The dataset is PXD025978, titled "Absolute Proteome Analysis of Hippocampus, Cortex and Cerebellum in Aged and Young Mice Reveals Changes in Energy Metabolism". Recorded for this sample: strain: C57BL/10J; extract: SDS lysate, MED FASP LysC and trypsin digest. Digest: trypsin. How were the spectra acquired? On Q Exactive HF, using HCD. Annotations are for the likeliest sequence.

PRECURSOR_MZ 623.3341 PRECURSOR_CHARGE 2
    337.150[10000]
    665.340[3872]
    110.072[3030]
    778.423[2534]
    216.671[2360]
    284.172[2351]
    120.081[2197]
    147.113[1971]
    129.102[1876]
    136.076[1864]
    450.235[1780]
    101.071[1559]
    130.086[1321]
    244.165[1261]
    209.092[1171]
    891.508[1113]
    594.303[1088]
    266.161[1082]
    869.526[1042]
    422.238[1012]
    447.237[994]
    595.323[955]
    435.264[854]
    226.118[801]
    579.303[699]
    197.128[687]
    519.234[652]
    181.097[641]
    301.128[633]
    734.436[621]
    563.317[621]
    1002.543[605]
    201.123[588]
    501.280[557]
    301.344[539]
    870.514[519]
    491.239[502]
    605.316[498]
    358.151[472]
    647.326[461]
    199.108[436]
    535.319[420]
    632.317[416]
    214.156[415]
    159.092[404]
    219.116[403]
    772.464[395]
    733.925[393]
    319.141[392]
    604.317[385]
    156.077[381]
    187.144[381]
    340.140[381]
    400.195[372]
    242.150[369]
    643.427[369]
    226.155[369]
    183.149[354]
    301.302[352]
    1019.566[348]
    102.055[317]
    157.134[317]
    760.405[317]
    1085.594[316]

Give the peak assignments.
147.113 = y(1), 284.172 = y(2), 447.237 = y(3), 594.303 = y(4), 665.340 = y(5), 778.423 = y(6), 891.508 = y(7), 1019.566 = y(8), 129.102 = y(1)-18, 130.086 = y(1)-17, 266.161 = y(2)-18, 1002.543 = y(8)-17, 209.092 = b(2)-18, 337.150 = b(3)-18, 450.235 = b(4)-18, 563.317 = b(5)-18, 102.055 = a(1), 199.108 = a(2), 214.156 = internal-QL-28, 226.118 = internal-PQ, 242.150 = internal-QL, 301.128 = internal-YH, 519.234 = internal-AFYH, 101.071 = Q immonium, 110.072 = H immonium, 120.081 = F immonium, 136.076 = Y immonium

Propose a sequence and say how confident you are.
EPQLIAFYHK
Reliability: secure